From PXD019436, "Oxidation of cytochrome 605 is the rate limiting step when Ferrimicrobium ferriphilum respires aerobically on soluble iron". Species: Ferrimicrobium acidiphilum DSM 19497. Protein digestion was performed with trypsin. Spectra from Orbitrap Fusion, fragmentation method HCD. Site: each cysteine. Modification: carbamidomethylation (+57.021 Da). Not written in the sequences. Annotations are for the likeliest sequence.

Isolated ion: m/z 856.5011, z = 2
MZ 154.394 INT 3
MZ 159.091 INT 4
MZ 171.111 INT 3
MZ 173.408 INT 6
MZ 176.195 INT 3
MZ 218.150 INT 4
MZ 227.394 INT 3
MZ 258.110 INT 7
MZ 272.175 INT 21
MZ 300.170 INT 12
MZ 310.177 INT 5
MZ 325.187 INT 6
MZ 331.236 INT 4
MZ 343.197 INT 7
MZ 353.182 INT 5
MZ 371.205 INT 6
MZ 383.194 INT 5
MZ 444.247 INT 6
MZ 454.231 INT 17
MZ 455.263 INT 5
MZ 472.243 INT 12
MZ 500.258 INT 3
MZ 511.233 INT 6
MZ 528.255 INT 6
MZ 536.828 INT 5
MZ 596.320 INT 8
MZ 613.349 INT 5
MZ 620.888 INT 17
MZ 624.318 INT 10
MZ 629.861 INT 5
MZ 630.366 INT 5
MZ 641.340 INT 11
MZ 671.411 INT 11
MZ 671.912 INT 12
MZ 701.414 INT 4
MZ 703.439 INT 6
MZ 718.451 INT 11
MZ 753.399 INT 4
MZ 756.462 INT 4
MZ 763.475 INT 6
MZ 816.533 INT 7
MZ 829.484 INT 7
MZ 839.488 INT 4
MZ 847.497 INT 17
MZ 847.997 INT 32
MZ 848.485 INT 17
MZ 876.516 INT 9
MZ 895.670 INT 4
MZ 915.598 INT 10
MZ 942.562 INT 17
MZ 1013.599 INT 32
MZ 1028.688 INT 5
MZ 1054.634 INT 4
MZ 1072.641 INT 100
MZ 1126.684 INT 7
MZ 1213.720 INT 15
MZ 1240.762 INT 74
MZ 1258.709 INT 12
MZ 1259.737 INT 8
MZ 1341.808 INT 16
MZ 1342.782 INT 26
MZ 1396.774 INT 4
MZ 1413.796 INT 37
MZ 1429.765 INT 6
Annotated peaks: 703.439 [y6], 816.533 [y7], 915.598 [y8], 1028.688 [y9], 1240.762 [y11], 620.888 [y11^2+], 1341.808 [y12], 671.411 [y12^2+], 756.462 [y14^2+], 258.110 [b3], 472.243 [b5], 1126.684 [y10-NH3], 353.182 [b4-H2O], 454.231 [b5-H2O], 444.247 [a5], 847.497 [prec-H2O^2+], 847.997 [prec-NH3^2+], 343.197 [int. AGLT], 671.912 [y12^2+ isotope]
Putative peptide: EAGLTPDIVLTSVLKR - 0.99
PTMs: none; Precursor mass error: -0.2 ppm; Bond coverage: 8 of 15; Neutral mass: 1710.988 Da; Residues whose order the peaks leave open: E1-A2, P6-D7, T11-R16
Probable co-eluting peptide: WIAESIALQQELIAK [z=2] - 218.150 [y2], 300.170 [b2], 331.236 [y3], 829.484 [y7], 942.562 [y8], 1013.599 [y9], 1213.720 [y11], 1413.796 [y13]